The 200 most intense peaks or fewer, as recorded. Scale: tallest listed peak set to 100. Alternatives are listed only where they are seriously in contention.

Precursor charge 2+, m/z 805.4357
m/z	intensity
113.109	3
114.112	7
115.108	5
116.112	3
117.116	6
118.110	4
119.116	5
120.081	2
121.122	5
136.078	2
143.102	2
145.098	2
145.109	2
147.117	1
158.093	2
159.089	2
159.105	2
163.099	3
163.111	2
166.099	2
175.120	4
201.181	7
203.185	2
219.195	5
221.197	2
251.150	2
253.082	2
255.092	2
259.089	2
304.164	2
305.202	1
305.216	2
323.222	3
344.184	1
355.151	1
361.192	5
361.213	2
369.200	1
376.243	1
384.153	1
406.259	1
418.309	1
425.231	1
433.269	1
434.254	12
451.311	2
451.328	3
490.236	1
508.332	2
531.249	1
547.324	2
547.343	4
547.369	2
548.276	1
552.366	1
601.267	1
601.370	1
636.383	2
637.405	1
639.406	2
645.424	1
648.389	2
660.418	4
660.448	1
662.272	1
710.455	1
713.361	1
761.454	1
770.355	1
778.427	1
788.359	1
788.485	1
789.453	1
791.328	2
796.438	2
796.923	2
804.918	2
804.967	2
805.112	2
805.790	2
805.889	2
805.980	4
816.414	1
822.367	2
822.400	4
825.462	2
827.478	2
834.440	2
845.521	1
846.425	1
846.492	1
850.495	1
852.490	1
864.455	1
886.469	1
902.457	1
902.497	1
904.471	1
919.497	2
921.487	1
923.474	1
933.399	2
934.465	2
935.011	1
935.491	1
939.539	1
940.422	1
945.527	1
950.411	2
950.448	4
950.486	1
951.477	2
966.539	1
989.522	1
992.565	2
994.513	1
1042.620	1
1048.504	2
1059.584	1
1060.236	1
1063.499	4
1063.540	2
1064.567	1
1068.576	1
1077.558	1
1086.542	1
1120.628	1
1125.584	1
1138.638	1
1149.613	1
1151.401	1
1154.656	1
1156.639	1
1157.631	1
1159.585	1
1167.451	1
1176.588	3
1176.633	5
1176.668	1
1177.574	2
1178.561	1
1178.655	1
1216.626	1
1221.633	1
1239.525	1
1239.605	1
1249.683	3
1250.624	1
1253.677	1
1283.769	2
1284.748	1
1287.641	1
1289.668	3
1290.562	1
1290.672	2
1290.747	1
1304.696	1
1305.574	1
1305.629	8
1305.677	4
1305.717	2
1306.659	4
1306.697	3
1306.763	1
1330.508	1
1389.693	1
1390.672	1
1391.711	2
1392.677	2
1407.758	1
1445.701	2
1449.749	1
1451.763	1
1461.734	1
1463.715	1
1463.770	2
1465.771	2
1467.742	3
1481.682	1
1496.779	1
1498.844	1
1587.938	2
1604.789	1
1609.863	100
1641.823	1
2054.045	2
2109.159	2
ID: (itraq8)-ELIQGFQEWR
Confidence: 99%
Modifications: an iTRAQ 8-plex tag on the N-terminus; Molecular formula: C67[13C]7H112N19[15N]O20; Calculated mass: 1608.8567 Da; Bond coverage: 9 of 9; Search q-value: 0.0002
Peaks accounted for: 1609.863 -> precursor; 434.254 -> b1; 114.112 -> reporter; 117.116 -> reporter; 361.192 -> y2; 121.122 -> reporter; 119.116 -> reporter; 1176.633 -> y9; 115.108 -> reporter; 175.120 -> y1; 547.343 -> b2; 660.418 -> b3; 118.110 -> reporter; 822.400 -> y6; 950.448 -> y7; 1249.683 -> b8; 113.109 -> reporter; 116.112 -> reporter; 1063.540 -> y8; 159.089 -> imm. W; 305.216 -> intact tag; 796.923 -> precursor-NH3^2; 827.478 -> b5-H2O; 992.565 -> b6; 158.093 -> y1-NH3; 796.438 -> precursor-H2O^2; 406.259 -> a1; 845.521 -> b5; 788.485 -> b4; 1159.585 -> y9-NH3; 601.267 -> y4-NH3; 490.236 -> y3; 1120.628 -> b7

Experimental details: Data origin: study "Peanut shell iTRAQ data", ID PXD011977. Sample origin: Arachis hypogaea. Experimental condition: run type: fraction series; material: shell; extract: high-pH reversed-phase peptide fraction; itraq channels: mixed treatment conditions. Digestion of the proteins employed trypsin. The data come from TripleTOF 5600.